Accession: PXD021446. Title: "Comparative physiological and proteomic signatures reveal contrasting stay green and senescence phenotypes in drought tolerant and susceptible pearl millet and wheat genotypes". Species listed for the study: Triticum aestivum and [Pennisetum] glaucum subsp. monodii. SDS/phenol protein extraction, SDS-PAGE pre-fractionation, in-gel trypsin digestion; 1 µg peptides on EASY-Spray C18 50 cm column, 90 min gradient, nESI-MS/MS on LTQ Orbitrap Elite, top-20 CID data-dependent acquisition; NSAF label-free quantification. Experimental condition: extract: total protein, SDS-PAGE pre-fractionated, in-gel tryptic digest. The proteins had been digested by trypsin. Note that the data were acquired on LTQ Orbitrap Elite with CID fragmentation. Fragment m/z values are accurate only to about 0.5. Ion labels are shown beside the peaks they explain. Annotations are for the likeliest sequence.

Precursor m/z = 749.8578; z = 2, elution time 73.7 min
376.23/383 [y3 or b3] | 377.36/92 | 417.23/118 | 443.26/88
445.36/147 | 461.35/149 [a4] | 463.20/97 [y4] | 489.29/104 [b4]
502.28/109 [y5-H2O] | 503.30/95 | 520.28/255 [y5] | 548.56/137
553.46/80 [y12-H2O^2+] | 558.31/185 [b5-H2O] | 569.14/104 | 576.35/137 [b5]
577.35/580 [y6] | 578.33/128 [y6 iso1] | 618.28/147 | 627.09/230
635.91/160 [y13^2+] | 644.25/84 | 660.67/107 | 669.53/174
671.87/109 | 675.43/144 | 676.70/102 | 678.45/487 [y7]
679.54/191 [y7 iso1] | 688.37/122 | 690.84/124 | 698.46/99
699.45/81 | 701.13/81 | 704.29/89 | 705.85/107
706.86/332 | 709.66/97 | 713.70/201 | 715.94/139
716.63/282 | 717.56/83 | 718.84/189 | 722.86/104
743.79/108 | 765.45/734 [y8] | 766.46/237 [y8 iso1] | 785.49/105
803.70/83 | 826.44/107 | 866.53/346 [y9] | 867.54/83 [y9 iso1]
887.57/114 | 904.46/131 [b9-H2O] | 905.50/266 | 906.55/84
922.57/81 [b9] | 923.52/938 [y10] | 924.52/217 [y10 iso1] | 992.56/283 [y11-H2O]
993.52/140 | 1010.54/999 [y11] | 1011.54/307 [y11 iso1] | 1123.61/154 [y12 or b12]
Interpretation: LDFLSGTSTGGSNSR
Est. probability: 0.99
PTMs: none; Elemental formula: C61H99N19O25; Calculated mass: 1497.7059 Da; Explained intensity: 60%; Backbone bonds with an ion: 9 of 14; Stretches of unproven order: L1-D2, F3-L4, S12-R15